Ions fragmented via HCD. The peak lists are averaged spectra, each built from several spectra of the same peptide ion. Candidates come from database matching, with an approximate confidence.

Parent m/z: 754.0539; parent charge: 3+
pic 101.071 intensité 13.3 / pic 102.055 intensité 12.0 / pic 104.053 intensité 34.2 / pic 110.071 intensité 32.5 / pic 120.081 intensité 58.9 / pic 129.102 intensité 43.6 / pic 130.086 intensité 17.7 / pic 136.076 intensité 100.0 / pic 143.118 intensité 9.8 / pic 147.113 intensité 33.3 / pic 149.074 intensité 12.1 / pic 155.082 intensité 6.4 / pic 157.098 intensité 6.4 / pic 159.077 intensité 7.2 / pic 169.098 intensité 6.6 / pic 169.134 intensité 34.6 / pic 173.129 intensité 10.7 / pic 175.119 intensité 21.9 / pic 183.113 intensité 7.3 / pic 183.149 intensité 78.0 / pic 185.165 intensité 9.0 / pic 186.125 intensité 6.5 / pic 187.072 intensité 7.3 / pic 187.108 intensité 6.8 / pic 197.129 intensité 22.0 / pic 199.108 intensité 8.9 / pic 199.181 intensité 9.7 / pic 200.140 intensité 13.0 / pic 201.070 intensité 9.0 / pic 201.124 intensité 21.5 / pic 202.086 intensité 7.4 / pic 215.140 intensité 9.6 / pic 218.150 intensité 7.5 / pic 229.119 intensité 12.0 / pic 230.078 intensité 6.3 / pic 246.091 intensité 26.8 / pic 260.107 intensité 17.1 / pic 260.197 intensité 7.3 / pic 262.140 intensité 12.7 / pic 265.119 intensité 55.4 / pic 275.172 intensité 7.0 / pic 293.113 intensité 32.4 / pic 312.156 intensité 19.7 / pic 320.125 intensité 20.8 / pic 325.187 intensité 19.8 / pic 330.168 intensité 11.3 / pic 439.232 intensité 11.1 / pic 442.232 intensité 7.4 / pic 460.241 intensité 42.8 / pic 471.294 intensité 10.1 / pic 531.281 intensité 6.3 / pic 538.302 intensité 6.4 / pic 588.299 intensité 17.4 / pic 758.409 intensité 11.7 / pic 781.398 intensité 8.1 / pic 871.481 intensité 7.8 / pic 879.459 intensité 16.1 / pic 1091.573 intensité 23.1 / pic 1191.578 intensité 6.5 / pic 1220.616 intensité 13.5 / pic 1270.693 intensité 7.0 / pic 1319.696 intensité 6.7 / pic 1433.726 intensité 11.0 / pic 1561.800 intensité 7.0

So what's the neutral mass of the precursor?
2259.140 Da, the result of (m/z minus 1.00728) times 3.

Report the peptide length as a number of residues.
21 residues long.

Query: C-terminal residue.
Residue: lysine (K).

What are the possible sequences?
YEPIPVQNVEPTLGIGAPTDK with a sodium ion in place of a proton (+21.982 Da); the site is not settled [secure]

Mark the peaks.
147.113 → y1
262.140 → y2
460.241 → y4
531.281 → y5
588.299 → y6
758.409 → y8
871.481 → y9
1220.616 → y12
1319.696 → y13
1433.726 → y14
1561.800 → y15
781.398 → y15++
879.459 → y17++
293.113 → b2
1191.578 → b10
129.102 → y1-H2O
130.086 → y1-NH3
442.232 → y4-H2O
265.119 → a2
325.187 → internal PVQ
439.232 → internal PVQN
538.302 → internal PVQNV
101.071 → imm. Q
102.055 → imm. E
136.076 → imm. Y